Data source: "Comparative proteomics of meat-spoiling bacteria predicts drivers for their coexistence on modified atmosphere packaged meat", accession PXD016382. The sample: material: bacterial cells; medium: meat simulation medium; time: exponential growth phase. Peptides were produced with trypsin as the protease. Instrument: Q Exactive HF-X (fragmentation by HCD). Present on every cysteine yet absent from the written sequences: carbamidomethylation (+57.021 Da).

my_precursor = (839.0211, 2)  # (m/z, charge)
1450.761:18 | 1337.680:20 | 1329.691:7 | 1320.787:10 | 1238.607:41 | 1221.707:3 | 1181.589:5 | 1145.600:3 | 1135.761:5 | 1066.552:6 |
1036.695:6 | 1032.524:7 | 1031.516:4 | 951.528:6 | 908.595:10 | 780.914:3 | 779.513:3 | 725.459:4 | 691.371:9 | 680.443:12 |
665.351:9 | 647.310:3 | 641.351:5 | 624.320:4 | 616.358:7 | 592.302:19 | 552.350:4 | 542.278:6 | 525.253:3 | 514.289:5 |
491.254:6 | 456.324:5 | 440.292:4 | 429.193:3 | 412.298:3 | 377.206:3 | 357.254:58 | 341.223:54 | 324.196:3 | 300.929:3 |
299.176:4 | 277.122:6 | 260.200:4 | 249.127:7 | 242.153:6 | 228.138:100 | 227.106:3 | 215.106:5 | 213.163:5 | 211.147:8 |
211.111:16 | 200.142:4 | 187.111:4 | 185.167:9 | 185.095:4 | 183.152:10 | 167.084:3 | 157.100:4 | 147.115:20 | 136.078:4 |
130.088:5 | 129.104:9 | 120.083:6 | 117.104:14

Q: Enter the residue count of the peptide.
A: 15 residues.

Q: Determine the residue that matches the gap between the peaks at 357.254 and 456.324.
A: Gap of 99.070 observed, consistent with residue mass 99.068 for valine (V).

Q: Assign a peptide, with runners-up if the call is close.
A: LNAGWVKPELLVPIK
Match confidence: almost certain, 99%

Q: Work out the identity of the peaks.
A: 147.115 y(1), 260.200 y(2), 357.254 y(3), 456.324 y(4), 908.595 y(8), 1036.695 y(9), 1135.761 y(10), 725.459 y(13)^2+, 228.138 b(2), 299.176 b(3), 542.278 b(5), 641.351 b(6), 1221.707 b(11), 1320.787 b(12), 129.104 y(1)-H2O, 130.088 y(1)-NH3, 211.111 b(2)-NH3, 525.253 b(5)-NH3, 624.320 b(6)-NH3, 200.142 a(2), 514.289 a(5), 183.152 int. PI-CO, 185.167 int. LV-CO, 211.147 int. PI, 213.163 int. LV, 227.106 int. PE, 429.193 int. NAGW, 552.350 int. PELLV
Probably co-isolated: VQLVGDDLFVTNTEK, charge 2, m/z 839.45; its peaks: 341.223 b(3), 377.206 y(3), 440.292 b(4), 491.254 y(4), 592.302 y(5), 691.371 y(6), 951.528 y(8), 1066.552 y(9), 1181.589 y(10), 1238.607 y(11), 1337.680 y(12), 1450.761 y(13)